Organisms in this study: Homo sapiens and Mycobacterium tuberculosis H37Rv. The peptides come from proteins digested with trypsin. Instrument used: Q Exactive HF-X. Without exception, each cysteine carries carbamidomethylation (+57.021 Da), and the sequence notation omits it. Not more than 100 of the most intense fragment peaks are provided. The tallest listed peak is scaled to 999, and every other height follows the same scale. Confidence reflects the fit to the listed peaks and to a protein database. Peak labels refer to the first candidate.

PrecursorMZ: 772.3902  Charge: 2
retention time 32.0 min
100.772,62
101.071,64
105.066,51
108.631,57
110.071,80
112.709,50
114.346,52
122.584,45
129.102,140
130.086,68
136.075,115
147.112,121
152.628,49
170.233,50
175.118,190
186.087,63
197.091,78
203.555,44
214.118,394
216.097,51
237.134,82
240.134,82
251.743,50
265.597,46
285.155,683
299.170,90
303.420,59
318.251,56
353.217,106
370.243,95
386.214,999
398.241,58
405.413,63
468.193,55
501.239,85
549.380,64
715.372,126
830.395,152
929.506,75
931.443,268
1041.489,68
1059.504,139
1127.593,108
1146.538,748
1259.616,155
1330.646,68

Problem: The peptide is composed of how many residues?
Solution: 14 residues long.

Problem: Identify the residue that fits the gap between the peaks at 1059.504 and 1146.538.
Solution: The interval measures 87.034 and matches serine (S), residue mass 87.032.

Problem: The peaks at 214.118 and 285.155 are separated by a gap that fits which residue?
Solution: gap=71.037; residue=alanine (A); residue mass=71.037

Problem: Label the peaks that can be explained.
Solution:
m/z 386.214: y3
m/z 1146.538: y10
m/z 285.155: b3
m/z 214.118: b2
m/z 931.443: y8
m/z 175.118: y1
m/z 1259.616: y11
m/z 830.395: y7
m/z 1059.504: y9
m/z 715.372: y6
m/z 370.243: a4
m/z 299.170: int NAL
m/z 501.239: y4
m/z 197.091: b2-NH3
m/z 1041.489: y9-H2O
m/z 1330.646: y12
m/z 101.071: imm Q
m/z 186.087: int NA
m/z 398.241: b4
m/z 216.097: int SQ

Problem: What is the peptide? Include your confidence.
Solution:
1. VNALSQTDTLDPNR, 99%

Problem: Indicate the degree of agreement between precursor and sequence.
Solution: Using the theoretical m/z of 772.3892, one obtains an error of +1.3 ppm.